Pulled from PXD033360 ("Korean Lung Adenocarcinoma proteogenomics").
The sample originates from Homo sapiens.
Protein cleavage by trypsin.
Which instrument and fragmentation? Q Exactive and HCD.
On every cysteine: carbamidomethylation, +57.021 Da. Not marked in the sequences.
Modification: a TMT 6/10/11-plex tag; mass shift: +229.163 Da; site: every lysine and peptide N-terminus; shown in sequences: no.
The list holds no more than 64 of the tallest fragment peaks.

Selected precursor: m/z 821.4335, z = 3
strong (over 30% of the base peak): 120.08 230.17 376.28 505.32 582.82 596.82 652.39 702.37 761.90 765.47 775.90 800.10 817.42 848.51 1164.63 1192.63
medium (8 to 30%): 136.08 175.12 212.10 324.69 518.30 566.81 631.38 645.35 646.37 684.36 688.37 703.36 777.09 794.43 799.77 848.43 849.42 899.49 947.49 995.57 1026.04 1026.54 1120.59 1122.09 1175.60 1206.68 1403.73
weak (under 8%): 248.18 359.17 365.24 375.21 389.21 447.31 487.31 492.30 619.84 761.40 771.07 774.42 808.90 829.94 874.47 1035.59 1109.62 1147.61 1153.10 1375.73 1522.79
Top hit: YVRPGGGFEPNFM[+15.9949]LFEK, very strong
Molecular formula: C110[13C]8H174N24[15N]2O29S | Theoretical neutral mass: 2461.2870 Da | Precursor mass error: -3.4 ppm | Explained intensity: 66% | Backbone bonds with an ion: 9 of 16 | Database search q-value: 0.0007 | Species: Homo sapiens | Order not fixed by the main ion series: Y1-V2, R3-E9
Marked peaks: 120.08 Imm-F, 136.08 Imm-Y, 212.10 internal PN, 230.17 intact tag, 359.17 internal PNF, 365.24 a1, 376.28 y1, 487.31 y2-H2O, 492.30 b2, 505.32 y2, 596.82 b9++, 631.38 b3-NH3, 645.35 b10++, 652.39 y3, 702.37 b11++, 765.47 y4, 775.90 b12++, 800.10 prec-CH4SO+++, 848.51 y5-CH4SO, 849.42 b13++, 899.49 b7-NH3, 995.57 y6-CH4SO, 1109.62 y7-CH4SO, 1164.63 a9, 1175.60 b9-NH3, 1192.63 b9, 1206.68 y8-CH4SO, 1375.73 a11, 1403.73 b11